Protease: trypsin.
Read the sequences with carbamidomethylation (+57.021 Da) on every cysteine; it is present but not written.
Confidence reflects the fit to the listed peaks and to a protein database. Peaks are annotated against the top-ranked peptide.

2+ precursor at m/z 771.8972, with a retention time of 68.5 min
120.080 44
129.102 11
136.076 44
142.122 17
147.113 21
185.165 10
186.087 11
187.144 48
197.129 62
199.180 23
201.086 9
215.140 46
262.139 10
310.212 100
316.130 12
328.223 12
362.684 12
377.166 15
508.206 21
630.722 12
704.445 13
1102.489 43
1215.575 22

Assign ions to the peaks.
147.113 (y(1)), 262.139 (y(2)), 377.166 (y(3)), 508.206 (y(4)), 1102.489 (y(9)), 1215.575 (y(10)), 215.140 (b(2)), 328.223 (b(3)), 129.102 (y(1)-H2O), 197.129 (b(2)-H2O), 310.212 (b(3)-H2O), 187.144 (a(2)), 186.087 (internal GQ), 120.080 (immonium F), 136.076 (immonium Y)

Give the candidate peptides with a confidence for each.
LTLLGQFYVMDDK
Reliability: 99%

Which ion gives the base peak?
That peak, m/z 310.212, is b(3)-H2O: the first 3 residues (LTL), charge 1+ after loss of water.

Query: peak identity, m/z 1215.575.
m/z 1215.575 is y(10): the last 10 residues (LGQFYVMDDK), charge 1+.

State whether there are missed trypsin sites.
No missed sites.

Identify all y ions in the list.
y1, y2, y3, y4, y9 and y10.